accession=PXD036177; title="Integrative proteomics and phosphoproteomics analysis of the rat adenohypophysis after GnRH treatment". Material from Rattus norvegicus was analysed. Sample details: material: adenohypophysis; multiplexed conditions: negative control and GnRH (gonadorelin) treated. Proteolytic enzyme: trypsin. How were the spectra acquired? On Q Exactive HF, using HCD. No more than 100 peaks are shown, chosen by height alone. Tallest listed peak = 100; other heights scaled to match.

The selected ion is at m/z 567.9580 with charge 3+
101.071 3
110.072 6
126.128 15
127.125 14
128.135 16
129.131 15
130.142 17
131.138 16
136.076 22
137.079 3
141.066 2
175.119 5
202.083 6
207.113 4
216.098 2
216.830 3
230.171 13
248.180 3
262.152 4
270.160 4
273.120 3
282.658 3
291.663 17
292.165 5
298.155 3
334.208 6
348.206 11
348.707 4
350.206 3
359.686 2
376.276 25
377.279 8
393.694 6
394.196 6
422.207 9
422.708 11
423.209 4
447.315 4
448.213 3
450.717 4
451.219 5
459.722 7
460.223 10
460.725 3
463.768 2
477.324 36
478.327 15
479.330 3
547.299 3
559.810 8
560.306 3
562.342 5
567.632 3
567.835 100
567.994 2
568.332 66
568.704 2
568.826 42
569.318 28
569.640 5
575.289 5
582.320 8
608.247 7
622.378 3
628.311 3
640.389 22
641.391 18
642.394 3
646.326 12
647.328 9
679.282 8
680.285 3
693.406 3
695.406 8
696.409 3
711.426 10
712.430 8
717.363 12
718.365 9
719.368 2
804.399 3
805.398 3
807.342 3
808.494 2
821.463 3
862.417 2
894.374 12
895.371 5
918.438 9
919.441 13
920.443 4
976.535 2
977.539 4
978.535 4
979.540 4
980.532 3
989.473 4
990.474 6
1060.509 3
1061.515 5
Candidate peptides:
- (tmt)-HTNLLSQAC(cam)GESR, very high
PTMs: a TMT 6/10/11-plex tag on the N-terminus and carbamidomethylation on C9
Calculated mass: 1700.8467 Da
Explained intensity: 25%
Bonds covered: 9 of 12
Taxon: Rattus norvegicus
Precursor neutral mass: 1700.852 Da
Residues the ladder does not order: H1-N3, G10-E11
Peak identities: immonium Q = 101.071, immonium H = 110.072, reporter ion = 126.128, reporter ion = 127.125, reporter ion = 128.135, reporter ion = 129.131, reporter ion = 130.142, reporter ion = 131.138, y1 = 175.119, y4-NH3 2+ = 216.098, tag ion = 230.171, y2 = 262.152, b3-H2O 2+ = 282.658, b3 2+ = 291.663, b3 2+ M+1 = 292.165, b4 2+ = 348.206, b4 2+ M+1 = 348.707, y4 = 448.213, b3 = 582.320, y5 = 608.247, y6 = 679.282, y6 M+1 = 680.285, b4 = 695.406, b4 M+1 = 696.409, y7 = 807.342, b5 = 808.494, y8 = 894.374, y8 M+1 = 895.371
Probable second peptide in the scan: (tmt)-EESAASGGAAYTK(tmt), charge 3, m/z 567.30; its peaks: y1 = 376.276, y2 = 477.324, b3 = 575.289, y3 = 640.389, b4 = 646.326, y4 = 711.426, b5 = 717.363, b6 = 804.399, b8 = 918.438, b9 = 989.473, b10 = 1060.509